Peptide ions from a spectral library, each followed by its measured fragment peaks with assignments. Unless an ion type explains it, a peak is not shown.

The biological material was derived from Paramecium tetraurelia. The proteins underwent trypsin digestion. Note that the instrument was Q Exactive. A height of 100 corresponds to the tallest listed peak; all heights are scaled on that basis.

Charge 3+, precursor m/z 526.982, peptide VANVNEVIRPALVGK
102.056 = 27 Imm-E
129.101 = 100 y1-H2O
143.118 = 93 a2
147.114 = 32 y1
171.116 = 68 b2
204.135 = 81 y2
285.156 = 24 b3
303.205 = 23 y3
598.363 = 76 y11++
630.366 = 21 b12-NH3++
704.918 = 40 y13++
740.442 = 78 y14++
853.561 = 46 y8
952.624 = 28 y9
1081.669 = 36 y10
1195.715 = 70 y11
Probability correct: 0.99

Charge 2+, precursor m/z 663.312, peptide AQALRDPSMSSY
104.054 = 53 Imm-M
136.074 = 98 Imm-Y
182.082 = 100 y1
200.103 = 70 b2
269.114 = 61 y2
271.141 = 27 b3
540.325 = 16 b5
655.350 = 42 b6
821.423 = 25 b8-H2O
839.434 = 61 b8
970.477 = 68 b9
1029.514 = 32 a10
1039.503 = 34 b10-H2O
1055.477 = 19 y9
1057.512 = 48 b10
1126.521 = 100 y10
1144.531 = 21 b11
Probability correct: 0.99

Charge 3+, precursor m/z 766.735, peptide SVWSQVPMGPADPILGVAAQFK
101.072 = 7 Imm-Q
120.082 = 6 Imm-F
129.103 = 30 y1-H2O
147.113 = 7 y1
183.150 = 29 internal PI-CO
187.109 = 7 b2
211.145 = 18 internal PI
284.124 = 11 internal PAD
286.123 = 12 internal PMG
294.182 = 10 y2
315.168 = 8 internal SQV
341.148 = 32 internal GPAD
373.188 = 19 b3
405.216 = 8 y3-NH3
422.240 = 8 y3
454.215 = 10 internal PMGPA
493.278 = 8 y4
501.248 = 8 internal VWSQ
564.314 = 32 y5
569.239 = 100 internal PMGPAD
663.379 = 7 y6
687.344 = 22 b6
720.402 = 79 y7
806.428 = 16 y16++
833.488 = 63 y8
946.560 = 7 y9
1043.632 = 65 y10
1229.693 = 6 y12
Probability correct: 0.99

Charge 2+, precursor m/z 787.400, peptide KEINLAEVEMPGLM
104.054 = 12 Imm-M
150.059 = 18 y1
155.082 = 69 internal PG
228.135 = 5 internal IN
263.143 = 19 y2
268.166 = 54 internal PGL
399.206 = 4 y4-H2O
417.217 = 100 y4
428.211 = 5 internal NLAE
468.244 = 4 b4-NH3
548.259 = 6 y5
598.354 = 6 b5
669.390 = 4 b6
798.437 = 19 b7
897.497 = 13 b8
1026.545 = 48 b9
1157.592 = 32 b10
Probability correct: 0.99